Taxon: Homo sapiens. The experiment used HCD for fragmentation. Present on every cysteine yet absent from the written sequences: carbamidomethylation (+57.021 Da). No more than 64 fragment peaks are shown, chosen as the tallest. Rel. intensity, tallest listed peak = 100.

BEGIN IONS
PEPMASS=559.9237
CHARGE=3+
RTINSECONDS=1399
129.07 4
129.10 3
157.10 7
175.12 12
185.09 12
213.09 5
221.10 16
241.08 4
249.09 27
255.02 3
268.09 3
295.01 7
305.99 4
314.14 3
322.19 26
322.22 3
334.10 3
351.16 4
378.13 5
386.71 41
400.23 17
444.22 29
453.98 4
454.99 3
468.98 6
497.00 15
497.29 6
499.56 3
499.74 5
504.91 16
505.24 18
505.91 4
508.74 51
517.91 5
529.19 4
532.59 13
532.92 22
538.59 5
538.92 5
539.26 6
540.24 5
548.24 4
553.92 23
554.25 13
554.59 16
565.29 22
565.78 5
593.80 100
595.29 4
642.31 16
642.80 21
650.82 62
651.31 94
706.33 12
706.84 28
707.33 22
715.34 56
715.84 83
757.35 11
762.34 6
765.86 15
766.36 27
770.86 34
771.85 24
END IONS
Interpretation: M[+15.9949]TENGLEDESRPQR, probability 99%
Mods: oxidation on M1
Calculated monoisotopic mass: 1676.7424 Da
Mass error: +4.1 ppm
Share of listed intensity explained: 60%
Bonds covered: 11 of 13
Protein: RNA-binding protein FXR2 (FXR2, P51116)
Protein's organism: Homo sapiens
Residues whose order the peaks leave open: S10-R11, P12-Q13
Identified fragments:
175.12	y1
185.09	b2-64
221.10	a2
249.09	b2
314.14	b3-64
322.19	y5^2+
378.13	b3
386.71	y6^2+
400.23	y3
444.22	y7^2+
499.74	y8-18^2+
508.74	y8^2+
538.59	p-64^3+
553.92	p-18^3+
554.25	p-17^3+
554.59	p-17^3+ isotope
565.29	y9^2+
593.80	y10^2+
642.31	y11-17^2+
650.82	y11^2+
706.33	y12-18^2+
715.34	y12^2+
715.84	y12^2+ isotope
757.35	y13-17^2+
765.86	y13^2+